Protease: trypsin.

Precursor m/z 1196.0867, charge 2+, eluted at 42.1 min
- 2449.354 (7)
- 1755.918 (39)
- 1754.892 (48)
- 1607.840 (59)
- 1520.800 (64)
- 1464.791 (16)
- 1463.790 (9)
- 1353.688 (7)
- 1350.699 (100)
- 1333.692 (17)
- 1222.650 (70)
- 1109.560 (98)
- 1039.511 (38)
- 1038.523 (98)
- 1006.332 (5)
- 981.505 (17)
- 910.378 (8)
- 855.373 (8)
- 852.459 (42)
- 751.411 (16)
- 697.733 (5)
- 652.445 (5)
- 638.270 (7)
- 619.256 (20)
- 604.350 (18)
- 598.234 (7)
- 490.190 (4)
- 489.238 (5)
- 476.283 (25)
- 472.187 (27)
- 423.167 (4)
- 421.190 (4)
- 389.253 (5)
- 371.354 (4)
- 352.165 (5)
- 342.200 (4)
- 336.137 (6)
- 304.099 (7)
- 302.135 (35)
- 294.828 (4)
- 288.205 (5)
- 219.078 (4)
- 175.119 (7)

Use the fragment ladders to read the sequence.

The precursor has m/z 1196.0867 and charge 2+, which gives a neutral mass of 2390.159 Da.

We read the y series from the C-terminus, starting from water plus a proton (19.018):
y1 175.119: +156.101 = R
y2 288.205: +113.086 = L/I
y3 389.253: +101.048 = T
y4 476.283: +87.030 = S
y5 604.350: +128.067 = Q
y6 751.411: +147.061 = F
y7 852.459: +101.048 = T
y8 981.505: +129.046 = E
y9 1038.523: +57.018 = G
y10 1109.560: +71.037 = A
y11 1222.650: +113.090 = L/I
y12 1350.699: +128.049 = Q
y13 1463.790: +113.091 = L/I
y14 1520.800: +57.010 = G
y15 1607.840: +87.040 = S
y16 1754.892: +147.052 = F
From the last y ion to the whole peptide (MH+): 636.27 = a gap, left open

The b series is read from the N-terminus and starts from a proton (1.007):
b? 302.135: +301.128 = a gap, left open
b? 490.190: +188.055 = a mass that would fit G + M

b 490.190 plus y 1754.892 differs from the neutral mass plus two protons by 147.09 = F

Partial sequence: [gap 301.128][gap 188.055]FFSGLQLAGETFQSTLR. Each L may be isoleucine.

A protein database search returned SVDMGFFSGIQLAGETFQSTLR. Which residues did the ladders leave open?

301.128 Da is SVD, whose residues add up to 301.127.
188.055 Da is MG, whose residues add up to 188.062.
Total: 2390.158 Da calculated, 2390.159 Da from the precursor.

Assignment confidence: 99%
Labelled peaks:
175.119 → y1
288.205 → y2
302.135 → b3
304.099 → internal-DMG
336.137 → internal-MGF
352.165 → internal-GFF
389.253 → y3
472.187 → b5-H2O
476.283 → y4
490.190 → b5
604.350 → y5
619.256 → b6-H2O
751.411 → y6
852.459 → y7
910.378 → b9-H2O
981.505 → y8
1038.523 → y9
1109.560 → y10
1222.650 → y11
1333.692 → y12-NH3
1350.699 → y12
1463.790 → y13
1464.791 → y13 isotope
1520.800 → y14
1607.840 → y15
1754.892 → y16